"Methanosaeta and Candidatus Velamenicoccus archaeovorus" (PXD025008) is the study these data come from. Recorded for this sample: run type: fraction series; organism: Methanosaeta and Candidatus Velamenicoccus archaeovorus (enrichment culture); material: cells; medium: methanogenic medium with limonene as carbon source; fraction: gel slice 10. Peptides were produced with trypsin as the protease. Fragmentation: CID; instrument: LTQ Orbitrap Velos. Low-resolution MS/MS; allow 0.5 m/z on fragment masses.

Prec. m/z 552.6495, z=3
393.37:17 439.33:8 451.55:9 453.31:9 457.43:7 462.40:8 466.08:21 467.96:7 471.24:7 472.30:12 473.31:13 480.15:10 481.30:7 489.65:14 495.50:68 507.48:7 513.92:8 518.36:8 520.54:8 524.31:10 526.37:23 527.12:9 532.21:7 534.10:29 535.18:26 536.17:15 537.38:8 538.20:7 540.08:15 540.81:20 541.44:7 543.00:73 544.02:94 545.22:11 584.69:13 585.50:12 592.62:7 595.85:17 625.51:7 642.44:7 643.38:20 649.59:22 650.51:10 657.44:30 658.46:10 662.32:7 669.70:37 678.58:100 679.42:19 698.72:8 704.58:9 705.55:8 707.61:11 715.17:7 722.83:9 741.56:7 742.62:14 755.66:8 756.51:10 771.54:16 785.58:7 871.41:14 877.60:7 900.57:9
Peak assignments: 473.31 -> y5 | 657.44 -> y7 +IA | 785.58 -> y8 +K | 393.37 -> y8²⁺ | 900.57 -> y9 +D | 507.48 -> y10²⁺ +I | 678.58 -> y14²⁺ | 742.62 -> y15²⁺ +K | 495.50 -> y15³⁺ | 643.38 -> b7 | 871.41 -> b9 +ID | 755.66 -> b16²⁺ | 526.37 -> y6-H2O | 658.46 -> y7+i
Peptide candidates:
1. GDKGGEVIDKIAVGGIK | confident
Molecular formula: C72H126N20O24
Theoretical neutral mass: 1654.9254 Da
Intensity explained: 32%
Backbone bonds with an ion: 8 of 16
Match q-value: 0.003
Order taken from the database: G1-D2, G4-V7, I11-A12, V13-I16